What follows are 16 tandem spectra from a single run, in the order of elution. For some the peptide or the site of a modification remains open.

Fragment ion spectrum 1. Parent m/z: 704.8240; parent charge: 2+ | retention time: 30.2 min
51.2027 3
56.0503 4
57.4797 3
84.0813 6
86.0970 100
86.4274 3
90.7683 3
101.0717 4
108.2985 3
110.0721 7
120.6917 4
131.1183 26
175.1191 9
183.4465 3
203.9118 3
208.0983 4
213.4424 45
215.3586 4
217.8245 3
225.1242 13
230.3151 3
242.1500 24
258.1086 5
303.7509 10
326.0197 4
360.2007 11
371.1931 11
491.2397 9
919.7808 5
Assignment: IQEAM(+15.99)DNVMANR at M+1
Assignment confidence: 75%
Neutral mass: 1407.633 Da (M+1 peak)
Peak assignments: [(86.10, "immonium L/I"), (101.07, "immonium Q"), (175.12, "y1"), (225.12, "b2-NH3"), (242.15, "b2"), (258.11, "internal-QE"), (360.20, "y3"), (371.19, "b3"), (491.24, "y4")]

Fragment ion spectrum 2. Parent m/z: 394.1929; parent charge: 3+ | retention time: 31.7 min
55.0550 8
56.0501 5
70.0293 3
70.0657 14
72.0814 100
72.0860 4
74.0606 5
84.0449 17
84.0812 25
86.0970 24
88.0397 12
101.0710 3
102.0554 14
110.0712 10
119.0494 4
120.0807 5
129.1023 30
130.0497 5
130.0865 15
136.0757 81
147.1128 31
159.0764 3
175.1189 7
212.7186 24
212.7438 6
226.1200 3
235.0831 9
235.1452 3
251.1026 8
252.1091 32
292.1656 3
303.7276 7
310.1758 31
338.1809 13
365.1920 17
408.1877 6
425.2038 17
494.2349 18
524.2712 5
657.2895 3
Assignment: NHIEYVDYK
Assignment confidence: 99%
Protein's organism: Fructobacillus tropaeoli
Neutral mass: 1179.557 Da
Stretches of unproven order: N1-H2
Peak assignments: [(72.08, "immonium V"), (74.06, "y1²⁺"), (84.04, "immonium E-H2O"), (84.08, "immonium K-NH3"), (86.10, "immonium L/I"), (88.04, "immonium D"), (102.06, "immonium E"), (110.07, "immonium H"), (129.10, "y1-H2O"), (130.09, "y1-NH3"), (136.08, "immonium Y"), (147.11, "y1"), (235.08, "b2-NH3"), (252.11, "b2"), (292.17, "y2-H2O"), (310.18, "y2"), (365.19, "b3"), (425.20, "y3"), (494.23, "b4"), (524.27, "y4")]

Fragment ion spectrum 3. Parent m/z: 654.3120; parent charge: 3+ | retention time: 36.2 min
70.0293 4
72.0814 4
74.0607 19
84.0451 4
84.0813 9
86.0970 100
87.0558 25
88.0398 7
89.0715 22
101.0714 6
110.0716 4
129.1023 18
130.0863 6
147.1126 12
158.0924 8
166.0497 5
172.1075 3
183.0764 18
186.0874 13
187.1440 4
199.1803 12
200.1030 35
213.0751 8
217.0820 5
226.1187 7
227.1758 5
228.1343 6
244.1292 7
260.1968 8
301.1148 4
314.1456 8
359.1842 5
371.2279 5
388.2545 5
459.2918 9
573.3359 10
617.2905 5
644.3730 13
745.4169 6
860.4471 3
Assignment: AQNN(+0.98)GTDTLNADTANAQLK
Assignment confidence: 75%
Next best: AQNNGTDTLN(+0.98)ADTANAQLK (prob. 15%)
The peaks do not settle the modification site.
Protein's organism: Fructobacillus tropaeoli
Neutral mass: 1959.914 Da
Peak assignments under the best match: [(74.06, "y1²⁺"), (84.05, "immonium Q-NH3"), (84.08, "immonium K-NH3"), (86.10, "immonium L/I"), (87.06, "immonium N"), (88.04, "immonium D"), (101.07, "immonium Q"), (129.10, "y1-H2O"), (130.09, "y1-NH3"), (147.11, "y1"), (158.09, "internal-NA-CO"), (172.11, "a2"), (183.08, "b2-NH3"), (186.09, "internal-NA"), (200.10, "b2"), (217.08, "internal-TD"), (228.13, "internal-LN"), (260.20, "y2"), (301.11, "internal-NAD"), (314.15, "b3"), (371.23, "y3-NH3"), (388.25, "y3"), (459.29, "y4"), (573.34, "y5"), (644.37, "y6"), (745.42, "y7"), (860.45, "y8")]

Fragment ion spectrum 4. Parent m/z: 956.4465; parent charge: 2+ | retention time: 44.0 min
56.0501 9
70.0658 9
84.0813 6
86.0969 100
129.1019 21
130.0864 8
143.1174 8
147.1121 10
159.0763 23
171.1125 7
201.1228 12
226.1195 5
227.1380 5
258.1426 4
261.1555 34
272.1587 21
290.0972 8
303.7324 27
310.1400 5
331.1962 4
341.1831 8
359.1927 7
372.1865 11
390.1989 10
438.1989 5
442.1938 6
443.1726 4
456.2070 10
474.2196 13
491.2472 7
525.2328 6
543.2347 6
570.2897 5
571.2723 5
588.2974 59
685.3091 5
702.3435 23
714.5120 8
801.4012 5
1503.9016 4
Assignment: TGLSDSMM(+15.99)VATVNPTENK at M+1
Assignment confidence: 75%
Next best: TGLSDSM(+15.99)MVATVNPTENK at M+1 (prob. 25%)
The peaks do not settle the modification site.
Protein's organism: Fructobacillus tropaeoli
Neutral mass: 1910.878 Da (M+1 peak)
Peak assignments under the best match: [(70.07, "immonium P"), (84.08, "immonium K-NH3"), (86.10, "immonium L/I"), (129.10, "y1-H2O"), (130.09, "y1-NH3"), (143.12, "internal-GL-CO"), (147.11, "y1"), (159.08, "b2"), (171.11, "internal-GL"), (201.12, "internal-LS"), (258.14, "internal-GLS"), (261.16, "y2"), (272.16, "b3"), (290.10, "internal-SDS"), (331.20, "a4"), (341.18, "b4-H2O"), (359.19, "b4"), (372.19, "y3-H2O"), (390.20, "y3"), (442.19, "internal-NPTE"), (456.21, "b5-H2O"), (474.22, "b5"), (491.25, "y4"), (543.23, "b6-H2O"), (570.29, "y5-H2O"), (571.27, "y5-NH3"), (588.30, "y5"), (685.31, "y6-NH3"), (702.34, "y6"), (801.40, "y7")]

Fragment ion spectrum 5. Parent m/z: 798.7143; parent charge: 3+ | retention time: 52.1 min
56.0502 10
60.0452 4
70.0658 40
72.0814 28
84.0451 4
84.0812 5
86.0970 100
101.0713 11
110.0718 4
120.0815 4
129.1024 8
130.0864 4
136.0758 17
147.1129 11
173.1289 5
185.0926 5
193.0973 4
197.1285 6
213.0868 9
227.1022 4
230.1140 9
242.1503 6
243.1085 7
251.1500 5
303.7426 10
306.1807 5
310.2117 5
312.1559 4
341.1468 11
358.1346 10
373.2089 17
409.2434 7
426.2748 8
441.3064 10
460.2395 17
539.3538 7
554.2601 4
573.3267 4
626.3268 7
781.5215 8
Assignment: IHDFIM(+15.99)SLPDQYDTQISPEK at M+1
Assignment confidence: 70%
Neutral mass: 2393.121 Da (M+1 peak)
Peak assignments: [(60.05, "immonium S"), (70.07, "immonium P"), (84.05, "immonium E-H2O"), (84.08, "immonium K-NH3"), (86.10, "immonium L/I"), (101.07, "immonium Q"), (110.07, "immonium H"), (120.08, "immonium F"), (129.10, "y1-H2O"), (130.09, "y1-NH3"), (136.08, "immonium Y"), (147.11, "y1"), (185.09, "internal-SP"), (213.09, "internal-PD"), (227.10, "internal-PE"), (230.11, "internal-TQ"), (242.15, "internal-QI"), (251.15, "b2"), (341.15, "internal-PDQ"), (373.21, "y3"), (460.24, "y4"), (573.33, "y5"), (626.33, "b5")]

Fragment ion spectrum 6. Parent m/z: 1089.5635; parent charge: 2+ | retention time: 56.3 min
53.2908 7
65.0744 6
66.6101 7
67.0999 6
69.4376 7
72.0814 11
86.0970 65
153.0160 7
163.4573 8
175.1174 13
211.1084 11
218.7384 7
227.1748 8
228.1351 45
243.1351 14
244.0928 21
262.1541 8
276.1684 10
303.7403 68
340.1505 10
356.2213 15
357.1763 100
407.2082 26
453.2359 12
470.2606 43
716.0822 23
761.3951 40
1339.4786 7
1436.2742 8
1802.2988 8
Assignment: LNELLEQANQVYPGTVMTR at M+2
Assignment confidence: 90%
Neutral mass: 2177.112 Da (M+2 peak)
Stretches of unproven order: L1-N2, L5-Y12, P13-V16
Peak assignments: [(72.08, "immonium V"), (86.10, "immonium L/I"), (175.12, "y1"), (211.11, "b2-NH3"), (227.17, "internal-LL"), (228.14, "b2"), (243.14, "internal-EL"), (244.09, "internal-NE"), (276.17, "y2"), (340.15, "b3-NH3"), (357.18, "b3"), (407.21, "y3"), (453.24, "b4-NH3"), (470.26, "b4"), (761.40, "y7")]

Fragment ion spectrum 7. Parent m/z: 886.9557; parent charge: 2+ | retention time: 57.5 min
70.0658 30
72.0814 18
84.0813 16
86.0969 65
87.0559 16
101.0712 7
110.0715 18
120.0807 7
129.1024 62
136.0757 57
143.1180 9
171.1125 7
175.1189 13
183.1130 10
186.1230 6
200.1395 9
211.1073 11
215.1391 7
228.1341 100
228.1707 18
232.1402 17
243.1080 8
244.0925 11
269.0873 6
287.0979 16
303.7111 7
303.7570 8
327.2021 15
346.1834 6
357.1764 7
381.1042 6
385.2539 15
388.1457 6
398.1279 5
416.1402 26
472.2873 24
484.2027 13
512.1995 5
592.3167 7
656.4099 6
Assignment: N(+0.98)GNELTSIGETAISPIR
Assignment confidence: 60%
Next best: NGN(+0.98)ELTSIGETAISPIR (prob. 25%)
The peaks do not settle the modification site.
Neutral mass: 1771.897 Da
Peak assignments under the best match: [(70.07, "immonium P"), (86.10, "immonium L/I"), (87.06, "immonium N"), (175.12, "y1"), (269.09, "b3-H2O"), (287.10, "b3"), (357.18, "internal-NEL"), (385.25, "y3"), (388.15, "a4"), (398.13, "b4-H2O"), (416.14, "b4"), (472.29, "y4"), (512.20, "b5-NH3"), (656.41, "y6")]

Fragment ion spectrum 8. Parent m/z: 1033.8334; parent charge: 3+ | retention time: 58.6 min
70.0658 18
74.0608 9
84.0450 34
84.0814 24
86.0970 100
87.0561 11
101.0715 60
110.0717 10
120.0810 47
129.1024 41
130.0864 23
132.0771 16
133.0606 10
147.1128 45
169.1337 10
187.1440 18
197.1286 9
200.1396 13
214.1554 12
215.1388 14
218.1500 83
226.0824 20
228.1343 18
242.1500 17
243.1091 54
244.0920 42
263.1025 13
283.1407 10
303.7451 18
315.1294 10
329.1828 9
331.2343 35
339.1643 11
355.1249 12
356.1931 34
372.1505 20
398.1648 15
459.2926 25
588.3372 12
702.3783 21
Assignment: FDFNHEGPVDQATLNQIQDQVNEQIAK at M+1
Assignment confidence: 85%
Protein's organism: Fructobacillus tropaeoli
Neutral mass: 3098.478 Da (M+1 peak)
Stretches of unproven order: F1-D2, F3-V21
Peak assignments: [(70.07, "immonium P"), (74.06, "y1²⁺"), (84.05, "immonium E-H2O"), (84.08, "immonium K-NH3"), (86.10, "immonium L/I"), (87.06, "immonium N"), (101.07, "immonium Q"), (110.07, "immonium H"), (120.08, "immonium F"), (129.10, "y1-H2O"), (130.09, "y1-NH3"), (147.11, "y1"), (169.13, "internal-PV-CO"), (187.14, "internal-TL-CO"), (197.13, "internal-PV"), (200.14, "y2-H2O"), (214.16, "internal-QI-CO"), (215.14, "internal-TL"), (218.15, "y2"), (228.13, "internal-LN"), (242.15, "internal-QI"), (243.11, "internal-NQ"), (244.09, "internal-DQ"), (263.10, "b2"), (315.13, "internal-DQA"), (329.18, "internal-TLN"), (331.23, "y3"), (356.19, "internal-LNQ"), (372.15, "internal-QDQ"), (459.29, "y4"), (588.34, "y5"), (702.38, "y6")]

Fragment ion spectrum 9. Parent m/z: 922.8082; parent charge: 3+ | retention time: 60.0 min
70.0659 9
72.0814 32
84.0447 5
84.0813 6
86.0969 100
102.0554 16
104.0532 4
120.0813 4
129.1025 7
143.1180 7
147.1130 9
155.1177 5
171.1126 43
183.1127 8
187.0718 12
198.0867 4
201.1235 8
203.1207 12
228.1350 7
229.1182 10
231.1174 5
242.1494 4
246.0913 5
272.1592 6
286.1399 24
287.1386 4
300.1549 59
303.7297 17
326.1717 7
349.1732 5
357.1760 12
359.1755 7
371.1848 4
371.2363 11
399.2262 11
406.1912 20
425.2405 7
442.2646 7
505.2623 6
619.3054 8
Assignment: LGEVAGMIYGRPYDINGNILNVGSDK at M+1
Assignment confidence: 80%
Next best: LGEVAGMIYGRPYDIN(+0.98)GNILNVGSDK (prob. 5%)
A deamidated peptide is hard to tell from a heavier isotope of the unmodified one.
Neutral mass: 2765.403 Da (M+1 peak)
Peak assignments under the best match: [(70.07, "immonium P"), (72.08, "immonium V"), (84.04, "immonium E-H2O"), (84.08, "immonium K-NH3"), (86.10, "immonium L/I"), (102.06, "immonium E"), (104.05, "immonium M"), (129.10, "y1-H2O"), (143.12, "a2"), (147.11, "y1"), (171.11, "b2"), (187.07, "internal-GE"), (201.12, "internal-EV-CO"), (228.14, "internal-IN"), (229.12, "internal-EV"), (272.16, "a3"), (286.14, "internal-GEV"), (300.15, "b3"), (349.17, "y3"), (357.18, "internal-GEVA"), (359.18, "internal-VAGM"), (399.23, "b4"), (406.19, "y4"), (505.26, "y5"), (619.31, "y6")]

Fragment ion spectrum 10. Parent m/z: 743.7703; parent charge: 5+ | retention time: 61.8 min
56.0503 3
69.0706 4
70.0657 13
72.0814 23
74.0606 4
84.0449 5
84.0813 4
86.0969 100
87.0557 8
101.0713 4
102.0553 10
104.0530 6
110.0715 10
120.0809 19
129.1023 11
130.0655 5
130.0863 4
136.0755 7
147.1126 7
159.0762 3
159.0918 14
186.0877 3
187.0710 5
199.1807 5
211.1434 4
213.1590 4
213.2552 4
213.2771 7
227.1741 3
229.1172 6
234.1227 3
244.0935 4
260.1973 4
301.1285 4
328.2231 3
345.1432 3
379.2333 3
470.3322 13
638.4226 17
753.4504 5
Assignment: HYDAASHPHYHVINTQTNEIIDAANFDPAPLIK at M+2
Assignment confidence: 55%
Neutral mass: 3713.815 Da (M+2 peak)
Peak assignments: [(70.07, "immonium P"), (72.08, "immonium V"), (74.06, "y1²⁺"), (84.04, "immonium E-H2O"), (84.08, "immonium K-NH3"), (86.10, "immonium L/I"), (87.06, "immonium N"), (101.07, "immonium Q"), (102.06, "immonium E"), (110.07, "immonium H"), (120.08, "immonium F"), (129.10, "y1-H2O"), (130.09, "y1-NH3"), (136.08, "immonium Y"), (147.11, "y1"), (159.08, "internal-AS"), (186.09, "internal-AN"), (187.07, "internal-DA"), (199.18, "internal-II-CO"), (211.14, "internal-PL"), (213.16, "internal-VI"), (227.17, "internal-II"), (229.12, "internal-ID"), (244.09, "internal-NE"), (260.20, "y2"), (301.13, "b2"), (379.23, "internal-PAPL"), (470.33, "y4"), (638.42, "y6"), (753.45, "y7")]

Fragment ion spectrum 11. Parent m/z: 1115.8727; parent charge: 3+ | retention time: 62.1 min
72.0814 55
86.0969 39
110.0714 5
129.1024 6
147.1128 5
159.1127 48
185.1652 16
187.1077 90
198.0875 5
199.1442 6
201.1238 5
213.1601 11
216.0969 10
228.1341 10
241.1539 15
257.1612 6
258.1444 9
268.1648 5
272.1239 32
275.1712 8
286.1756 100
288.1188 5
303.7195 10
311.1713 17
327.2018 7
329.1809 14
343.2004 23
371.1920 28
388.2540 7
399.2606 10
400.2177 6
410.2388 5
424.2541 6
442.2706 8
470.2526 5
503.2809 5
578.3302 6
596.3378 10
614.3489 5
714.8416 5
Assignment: SVVINTIAQDFDGGGHPLASGAWAYN(+0.98)EADIQK
Assignment confidence: 65%
Next best: SVVINTIAQ(+0.98)DFDGGGHPLASGAWAYNEADIQK (prob. 15%)
Neutral mass: 3344.596 Da
Peak assignments under the best match: [(72.08, "immonium V"), (86.10, "immonium L/I"), (110.07, "immonium H"), (129.10, "y1-H2O"), (147.11, "y1"), (159.11, "a2"), (185.17, "internal-VI-CO"), (187.11, "b2"), (198.09, "internal-NT-H2O"), (199.14, "internal-VV"), (213.16, "internal-VI"), (216.10, "internal-NT"), (228.13, "internal-IN"), (257.16, "y2-H2O"), (258.14, "y2-NH3"), (268.16, "b3-H2O"), (275.17, "y2"), (286.18, "b3"), (311.17, "internal-INT-H2O"), (327.20, "internal-VIN"), (329.18, "internal-INT"), (388.25, "y3"), (399.26, "b4"), (400.22, "internal-NTIA"), (503.28, "y4"), (596.34, "b6-H2O"), (614.35, "b6")]

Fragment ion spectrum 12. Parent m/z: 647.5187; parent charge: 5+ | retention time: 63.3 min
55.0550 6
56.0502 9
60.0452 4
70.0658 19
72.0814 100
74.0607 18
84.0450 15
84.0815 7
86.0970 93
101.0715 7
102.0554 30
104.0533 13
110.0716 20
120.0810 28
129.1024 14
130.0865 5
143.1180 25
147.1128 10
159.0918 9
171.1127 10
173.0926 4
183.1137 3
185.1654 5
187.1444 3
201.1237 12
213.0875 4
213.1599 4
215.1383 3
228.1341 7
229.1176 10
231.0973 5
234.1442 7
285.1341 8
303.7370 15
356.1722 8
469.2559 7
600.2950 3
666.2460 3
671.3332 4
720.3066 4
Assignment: FHAIMATEEQMAEHLPDVPHGVPAFEISK at M+2
Assignment confidence: 85%
Protein's organism: Fructobacillus tropaeoli
Neutral mass: 3232.557 Da (M+2 peak)
Stretches of unproven order: F1-H2, T7-I27
Peak assignments: [(60.05, "immonium S"), (70.07, "immonium P"), (72.08, "immonium V"), (74.06, "y1²⁺"), (84.05, "immonium E-H2O"), (84.08, "immonium K-NH3"), (86.10, "immonium L/I"), (101.07, "immonium Q"), (102.06, "immonium E"), (104.05, "immonium M"), (110.07, "immonium H"), (120.08, "immonium F"), (129.10, "y1-H2O"), (130.09, "y1-NH3"), (147.11, "y1"), (173.09, "internal-AT"), (183.11, "internal-IS-H2O"), (201.12, "internal-IS"), (213.09, "internal-PD"), (231.10, "internal-TE"), (234.14, "y2"), (285.13, "b2"), (356.17, "b3"), (469.26, "b4"), (600.30, "b5"), (671.33, "b6")]

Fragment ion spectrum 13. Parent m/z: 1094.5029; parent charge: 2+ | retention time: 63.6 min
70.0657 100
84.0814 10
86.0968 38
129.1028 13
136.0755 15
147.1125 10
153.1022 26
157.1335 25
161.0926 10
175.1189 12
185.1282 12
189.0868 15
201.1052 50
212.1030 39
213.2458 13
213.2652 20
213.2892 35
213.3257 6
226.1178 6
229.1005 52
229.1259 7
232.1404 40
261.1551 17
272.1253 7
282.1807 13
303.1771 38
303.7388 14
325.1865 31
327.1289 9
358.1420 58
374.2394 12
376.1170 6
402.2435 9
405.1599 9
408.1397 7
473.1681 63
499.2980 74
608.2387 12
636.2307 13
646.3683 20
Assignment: ALPMEDYLN(+0.98)YDSEFPVAGR
Assignment confidence: 45%
Next best: ALPMEDYLNYDSEFPVAGR at M+1 (prob. 35%)
A deamidated peptide is hard to tell from a heavier isotope of the unmodified one.
Neutral mass: 2186.991 Da
Peak assignments under the best match: [(70.07, "immonium P"), (86.10, "immonium L/I"), (136.08, "immonium Y"), (157.13, "a2"), (175.12, "y1"), (185.13, "b2"), (201.11, "internal-PM-CO"), (229.10, "internal-PM"), (232.14, "y2"), (282.18, "b3"), (303.18, "y3"), (325.19, "internal-PVAG"), (358.14, "internal-PME"), (376.12, "internal-MED"), (402.24, "y4"), (408.14, "internal-EDY"), (473.17, "internal-PMED"), (499.30, "y5"), (636.23, "internal-PMEDY"), (646.37, "y6")]

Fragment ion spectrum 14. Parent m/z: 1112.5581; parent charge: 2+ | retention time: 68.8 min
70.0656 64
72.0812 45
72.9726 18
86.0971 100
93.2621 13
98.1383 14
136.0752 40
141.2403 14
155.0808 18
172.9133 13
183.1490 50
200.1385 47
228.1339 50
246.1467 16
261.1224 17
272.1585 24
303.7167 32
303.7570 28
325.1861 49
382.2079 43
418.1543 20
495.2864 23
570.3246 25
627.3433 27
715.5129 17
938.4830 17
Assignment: no reliable match
Neutral mass: 2223.102 Da

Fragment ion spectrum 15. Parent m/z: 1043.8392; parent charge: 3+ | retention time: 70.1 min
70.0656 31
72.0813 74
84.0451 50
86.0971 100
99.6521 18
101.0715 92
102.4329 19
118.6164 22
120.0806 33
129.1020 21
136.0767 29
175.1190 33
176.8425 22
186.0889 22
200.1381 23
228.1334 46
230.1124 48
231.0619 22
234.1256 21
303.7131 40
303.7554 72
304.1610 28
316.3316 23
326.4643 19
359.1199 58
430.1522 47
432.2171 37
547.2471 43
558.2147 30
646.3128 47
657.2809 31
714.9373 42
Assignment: DDQAQVEETQADLTQVQGQLTALVDQER at M+1
Assignment confidence: 90%
Protein's organism: Fructobacillus tropaeoli
Neutral mass: 3128.496 Da (M+1 peak)
Stretches of unproven order: E7-L23
Peak assignments: [(72.08, "immonium V"), (84.05, "immonium E-H2O"), (86.10, "immonium L/I"), (101.07, "immonium Q"), (175.12, "y1"), (186.09, "internal-QG"), (200.14, "internal-QV-CO"), (228.13, "internal-QV"), (230.11, "internal-TQ"), (231.06, "b2"), (304.16, "y2"), (359.12, "b3"), (430.15, "b4"), (432.22, "y3"), (547.25, "y4"), (558.21, "b5"), (646.31, "y5"), (657.28, "b6")]

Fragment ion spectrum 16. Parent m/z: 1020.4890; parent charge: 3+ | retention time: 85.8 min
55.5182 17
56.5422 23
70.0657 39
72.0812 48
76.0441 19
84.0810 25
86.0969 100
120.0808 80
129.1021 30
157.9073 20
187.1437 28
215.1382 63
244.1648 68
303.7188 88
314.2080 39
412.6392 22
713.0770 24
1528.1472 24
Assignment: TLVVDEADM(+15.99)TLDMGFLNEVDFLAGAMPK at M+1
Assignment confidence: 20%
Next best: TLVVDEADMTLDM(+15.99)GFLNEVDFLAGAMPK at M+1 (prob. 20%); TLVVDEADMTLDMGFLNEVDFLAGAM(+15.99)PK at M+1 (prob. 15%)
The peaks do not settle the modification site.
Neutral mass: 3058.445 Da (M+1 peak)
Peak assignments under the best match: [(70.07, "immonium P"), (72.08, "immonium V"), (84.08, "immonium K-NH3"), (86.10, "immonium L/I"), (120.08, "immonium F"), (129.10, "y1-H2O"), (187.14, "a2"), (215.14, "b2"), (244.16, "y2"), (314.21, "b3")]

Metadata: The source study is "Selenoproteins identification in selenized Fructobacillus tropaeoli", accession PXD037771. Sample: Fructobacillus tropaeoli. The study examines how the lactic acid bacterium Fructobacillus tropaeoli CRL 2034 makes selenoproteins. Cells were grown with 0 or 5 ppm selenium, and their cell-free extracts were separated by size-exclusion chromatography with selenium detection by ICP-MS. The main selenium peak was then digested and analysed by shotgun proteomics. Conditions of this sample: strain: CRL 2034; material: cell-free extract; medium: MRSf; time: 24 h growth; extract: size-exclusion chromatography selenium peak fraction, trypsin digest. Peptides were generated by digestion with trypsin. These are HCD spectra acquired on Q Exactive HF.